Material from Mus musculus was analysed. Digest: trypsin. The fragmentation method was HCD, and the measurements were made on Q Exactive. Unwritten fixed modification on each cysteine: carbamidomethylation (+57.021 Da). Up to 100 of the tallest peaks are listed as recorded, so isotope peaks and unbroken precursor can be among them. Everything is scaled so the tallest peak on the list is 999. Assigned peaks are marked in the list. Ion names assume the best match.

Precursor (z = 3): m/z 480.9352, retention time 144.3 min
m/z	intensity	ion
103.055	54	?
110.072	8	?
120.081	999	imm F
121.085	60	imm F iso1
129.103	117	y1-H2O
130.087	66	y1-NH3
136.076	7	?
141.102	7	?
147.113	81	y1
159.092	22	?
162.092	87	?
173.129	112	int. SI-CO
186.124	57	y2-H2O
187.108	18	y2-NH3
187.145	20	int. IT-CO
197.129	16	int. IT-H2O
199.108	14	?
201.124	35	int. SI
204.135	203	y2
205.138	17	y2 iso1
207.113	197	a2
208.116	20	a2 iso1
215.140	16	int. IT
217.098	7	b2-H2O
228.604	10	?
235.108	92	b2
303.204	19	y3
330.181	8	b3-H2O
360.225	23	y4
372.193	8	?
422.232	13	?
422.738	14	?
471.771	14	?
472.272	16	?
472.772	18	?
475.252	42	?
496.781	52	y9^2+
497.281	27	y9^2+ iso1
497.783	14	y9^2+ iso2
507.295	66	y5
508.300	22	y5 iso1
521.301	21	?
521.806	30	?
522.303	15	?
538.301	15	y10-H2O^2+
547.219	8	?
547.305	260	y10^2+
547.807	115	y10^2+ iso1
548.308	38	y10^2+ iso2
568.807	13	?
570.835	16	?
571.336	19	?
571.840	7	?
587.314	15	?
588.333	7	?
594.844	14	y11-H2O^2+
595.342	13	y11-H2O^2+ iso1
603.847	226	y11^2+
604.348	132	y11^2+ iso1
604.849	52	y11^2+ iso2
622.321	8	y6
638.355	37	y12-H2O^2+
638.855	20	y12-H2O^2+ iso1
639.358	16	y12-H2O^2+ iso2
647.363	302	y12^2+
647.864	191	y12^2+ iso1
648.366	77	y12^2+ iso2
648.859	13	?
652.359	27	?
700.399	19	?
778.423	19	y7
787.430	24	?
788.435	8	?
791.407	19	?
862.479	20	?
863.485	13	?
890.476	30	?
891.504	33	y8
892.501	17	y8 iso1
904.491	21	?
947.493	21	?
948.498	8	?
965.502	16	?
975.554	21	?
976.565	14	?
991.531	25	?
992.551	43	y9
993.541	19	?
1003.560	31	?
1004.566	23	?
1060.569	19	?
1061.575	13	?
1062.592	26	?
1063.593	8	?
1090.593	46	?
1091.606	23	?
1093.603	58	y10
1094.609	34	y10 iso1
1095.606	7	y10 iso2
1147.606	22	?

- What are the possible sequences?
  FSITTLRDFGVGK (very high)

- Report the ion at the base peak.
  m/z 120.081 is identified as imm F, representing the immonium ion of phenylalanine.

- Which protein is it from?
  Cytochrome P450 2A4 (Cyp2a4, P15392), residues 130 to 142.

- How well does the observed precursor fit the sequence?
  Calc. m/z 480.9330, error +4.5 ppm.